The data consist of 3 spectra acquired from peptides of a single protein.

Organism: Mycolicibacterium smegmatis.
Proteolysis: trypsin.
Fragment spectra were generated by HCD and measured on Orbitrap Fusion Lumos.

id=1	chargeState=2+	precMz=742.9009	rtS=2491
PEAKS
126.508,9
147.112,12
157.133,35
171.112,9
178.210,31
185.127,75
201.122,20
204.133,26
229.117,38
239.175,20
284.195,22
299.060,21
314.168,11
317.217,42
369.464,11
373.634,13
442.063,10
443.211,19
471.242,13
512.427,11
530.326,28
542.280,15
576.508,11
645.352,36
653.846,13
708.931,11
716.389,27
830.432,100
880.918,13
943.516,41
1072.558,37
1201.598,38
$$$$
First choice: LAVEEINADGGVLGK
Match probability: 99%
Alternative assignments: n/a
Assigned peaks: y1 at 147.11 | y2 at 204.13 | y3 at 317.22 | y6 at 530.33 | y7 at 645.35 | y8 at 716.39 | y9 at 830.43 | y10 at 943.52 | y11 at 1072.56 | y12 at 1201.60 | b2 at 185.13 | b3 at 284.20 | b5 at 542.28 | a2 at 157.13 | internal AV at 171.11 | internal VE-28 at 201.12 | internal VE at 229.12 | internal VEEI at 471.24

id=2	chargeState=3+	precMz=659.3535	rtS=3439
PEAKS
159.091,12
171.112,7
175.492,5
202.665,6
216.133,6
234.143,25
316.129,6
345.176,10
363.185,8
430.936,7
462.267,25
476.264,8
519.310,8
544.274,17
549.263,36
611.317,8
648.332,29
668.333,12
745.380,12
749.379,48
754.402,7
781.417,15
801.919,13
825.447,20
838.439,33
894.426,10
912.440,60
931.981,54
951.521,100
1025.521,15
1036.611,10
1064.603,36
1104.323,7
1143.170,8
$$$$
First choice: IGEIRPDGLIYTVWESK
Match probability: 99%
Alternative assignments: n/a
Assigned peaks: y2 at 234.14 | y3 at 363.19 | y4 at 549.26 | y5 at 648.33 | y6 at 749.38 | y7 at 912.44 | y8 at 1025.52 | y16^2+ at 931.98 | b2 at 171.11 | b7 at 781.42 | b8 at 838.44 | b9 at 951.52 | b9^2+ at 476.26 | b10 at 1064.60 | y2-18 at 216.13 | y3-18 at 345.18 | y7-18 at 894.43 | a10 at 1036.61 | internal WE at 316.13 | imm(W) at 159.09

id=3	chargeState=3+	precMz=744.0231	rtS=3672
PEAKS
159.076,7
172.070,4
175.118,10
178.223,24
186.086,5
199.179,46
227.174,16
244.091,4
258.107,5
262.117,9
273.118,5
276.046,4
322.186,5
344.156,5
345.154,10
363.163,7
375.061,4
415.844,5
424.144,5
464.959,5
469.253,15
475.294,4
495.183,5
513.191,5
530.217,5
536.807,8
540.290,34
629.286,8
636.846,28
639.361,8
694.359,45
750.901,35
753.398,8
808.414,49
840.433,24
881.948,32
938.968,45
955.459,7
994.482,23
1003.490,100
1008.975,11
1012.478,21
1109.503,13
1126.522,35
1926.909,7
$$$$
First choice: SANADAVFNTLNGDSNVAFFR
Match probability: 99%
Alternative assignments: n/a
Assigned peaks: y1 at 175.12 | y2 at 322.19 | y3 at 469.25 | y4 at 540.29 | y5 at 639.36 | y6 at 753.40 | y7 at 840.43 | y8 at 955.46 | y9 at 1012.48 | y10 at 1126.52 | b2 at 159.08 | b3 at 273.12 | b4 at 344.16 | b6 at 530.22 | b7 at 629.29 | y10-17 at 1109.50 | b6-17 at 513.19 | internal ADA at 258.11 | internal FNT-18 at 345.15 | internal FNT at 363.16

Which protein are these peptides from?
Extracellular ligand-binding receptor (MSMEI_2907, I7G843).

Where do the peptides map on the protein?
LAVEEINADGGVLGK (78-92), SANADAVFNTLNGDSNVAFFR (238-258), IGEIRPDGLIYTVWESK (386-402).

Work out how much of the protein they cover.
Of the 422 residues in the protein, the peptides cover 53, or 13%.